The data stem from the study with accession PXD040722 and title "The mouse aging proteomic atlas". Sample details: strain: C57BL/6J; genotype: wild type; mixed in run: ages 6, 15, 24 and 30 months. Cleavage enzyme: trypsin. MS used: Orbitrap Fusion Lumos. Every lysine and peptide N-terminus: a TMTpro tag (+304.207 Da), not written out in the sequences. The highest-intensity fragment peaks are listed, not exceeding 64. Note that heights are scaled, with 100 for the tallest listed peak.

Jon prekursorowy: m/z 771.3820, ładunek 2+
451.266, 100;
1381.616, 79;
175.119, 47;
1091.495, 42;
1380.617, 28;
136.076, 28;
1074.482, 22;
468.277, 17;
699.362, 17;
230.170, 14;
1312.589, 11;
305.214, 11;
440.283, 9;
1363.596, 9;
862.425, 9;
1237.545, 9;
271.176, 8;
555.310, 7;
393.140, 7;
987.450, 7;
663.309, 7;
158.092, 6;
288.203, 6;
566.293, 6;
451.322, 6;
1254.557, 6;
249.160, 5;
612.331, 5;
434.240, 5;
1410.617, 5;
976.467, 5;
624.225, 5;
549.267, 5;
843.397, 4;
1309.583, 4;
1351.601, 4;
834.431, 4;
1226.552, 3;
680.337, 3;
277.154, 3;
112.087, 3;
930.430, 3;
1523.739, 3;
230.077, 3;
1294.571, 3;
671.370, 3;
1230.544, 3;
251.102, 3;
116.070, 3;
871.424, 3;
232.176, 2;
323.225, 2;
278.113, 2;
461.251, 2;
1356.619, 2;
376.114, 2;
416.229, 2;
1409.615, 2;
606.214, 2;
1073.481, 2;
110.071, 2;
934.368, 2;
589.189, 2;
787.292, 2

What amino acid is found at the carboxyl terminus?
R, that is, arginine.

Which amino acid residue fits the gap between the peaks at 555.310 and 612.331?
Observed 57.021, residue mass 57.021, matched to glycine (G).

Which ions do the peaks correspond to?
imm. R-NH3 112.087 | imm. Y 136.076 | y1-NH3 158.092 | y1 175.119 | int. ND 230.077 | int. YL-CO 249.160 | int. SY 251.102 | y2-NH3 271.176 | int. YL 277.154 | int. YN 278.113 | y2 288.203 | tag ion 305.214 | int. YND 393.140 | y3-NH3 434.240 | a1 440.283 | y3 451.266 | b1 468.277 | y4-NH3 549.267 | b2 555.310 | y4 566.293 | b3 612.331 | y5-NH3 663.309 | a4 671.370 | y5 680.337 | b4 699.362 | a5 834.431 | y6 843.397 | b5 862.425 | y7 930.430 | b6 976.467 | y8 987.450 | b7-H2O 1073.481 | y9 1074.482 | b7 1091.495 | b8 1254.557

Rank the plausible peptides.
YSGSYNDYLR, confident